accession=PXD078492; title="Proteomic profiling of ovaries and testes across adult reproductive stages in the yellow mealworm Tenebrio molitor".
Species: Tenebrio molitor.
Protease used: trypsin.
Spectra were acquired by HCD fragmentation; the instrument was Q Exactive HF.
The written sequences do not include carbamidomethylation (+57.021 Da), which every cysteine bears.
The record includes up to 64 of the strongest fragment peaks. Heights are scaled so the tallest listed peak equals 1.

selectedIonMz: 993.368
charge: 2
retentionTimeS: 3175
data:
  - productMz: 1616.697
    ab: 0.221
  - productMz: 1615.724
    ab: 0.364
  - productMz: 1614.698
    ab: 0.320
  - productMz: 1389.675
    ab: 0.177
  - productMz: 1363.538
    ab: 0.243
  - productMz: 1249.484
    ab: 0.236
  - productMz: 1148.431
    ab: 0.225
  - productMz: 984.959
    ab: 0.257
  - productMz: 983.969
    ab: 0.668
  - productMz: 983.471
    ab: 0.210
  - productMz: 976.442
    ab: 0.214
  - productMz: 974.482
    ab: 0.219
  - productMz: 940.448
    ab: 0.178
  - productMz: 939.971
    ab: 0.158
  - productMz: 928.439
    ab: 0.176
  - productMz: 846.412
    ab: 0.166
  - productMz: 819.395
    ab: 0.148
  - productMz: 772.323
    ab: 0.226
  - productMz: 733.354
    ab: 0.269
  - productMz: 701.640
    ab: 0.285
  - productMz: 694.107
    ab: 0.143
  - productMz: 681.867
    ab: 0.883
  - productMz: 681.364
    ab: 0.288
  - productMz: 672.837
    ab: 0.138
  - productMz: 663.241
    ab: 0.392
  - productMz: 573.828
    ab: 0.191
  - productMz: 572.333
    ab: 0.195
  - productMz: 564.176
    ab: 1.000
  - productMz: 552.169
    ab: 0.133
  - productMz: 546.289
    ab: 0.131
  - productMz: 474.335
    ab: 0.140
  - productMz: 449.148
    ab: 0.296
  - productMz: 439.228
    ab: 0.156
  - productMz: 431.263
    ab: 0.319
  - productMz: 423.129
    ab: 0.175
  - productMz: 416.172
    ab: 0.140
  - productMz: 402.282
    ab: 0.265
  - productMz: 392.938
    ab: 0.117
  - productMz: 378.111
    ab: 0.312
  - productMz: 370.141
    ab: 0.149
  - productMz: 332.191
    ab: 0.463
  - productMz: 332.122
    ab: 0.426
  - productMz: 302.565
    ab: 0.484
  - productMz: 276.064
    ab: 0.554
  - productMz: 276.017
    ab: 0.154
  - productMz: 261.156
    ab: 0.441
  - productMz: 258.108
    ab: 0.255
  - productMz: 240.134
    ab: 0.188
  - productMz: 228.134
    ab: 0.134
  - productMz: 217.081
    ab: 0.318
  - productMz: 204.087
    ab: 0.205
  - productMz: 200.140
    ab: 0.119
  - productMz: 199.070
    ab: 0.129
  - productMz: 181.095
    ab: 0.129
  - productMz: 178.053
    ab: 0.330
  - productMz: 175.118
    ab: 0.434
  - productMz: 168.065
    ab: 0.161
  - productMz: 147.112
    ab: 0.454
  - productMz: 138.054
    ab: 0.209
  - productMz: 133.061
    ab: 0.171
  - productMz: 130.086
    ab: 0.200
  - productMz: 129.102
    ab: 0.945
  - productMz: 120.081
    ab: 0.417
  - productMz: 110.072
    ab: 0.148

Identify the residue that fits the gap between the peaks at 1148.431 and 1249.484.
The residue matching the gap of 101.053 is threonine (T), residue mass 101.048.

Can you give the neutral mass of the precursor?
Taking the proton mass 1.00728 off the m/z and then multiplying by 2 gives 1984.721 Da.

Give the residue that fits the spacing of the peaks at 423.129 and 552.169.
The peaks are 129.040 apart, matching glutamate (E) with residue mass 129.043.

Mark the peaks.
mz,ion
147.112,y1
772.323,y6
1148.431,y9
1249.484,y10
1363.538,y11
276.064,b2
423.129,b3
552.169,b4
129.102,y1-H2O
130.086,y1-NH3
120.081,immonium F

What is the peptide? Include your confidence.
#1 DCFEANTCTDSTNCYK (confidence 0.99)

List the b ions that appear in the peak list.
b2, b3 and b4.

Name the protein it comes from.
Thermal hysteresis protein YL-1 (O16119), residues 84 to 99; it is shared, with other genes numbering 1.

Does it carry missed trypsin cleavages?
Missed cleavages: none.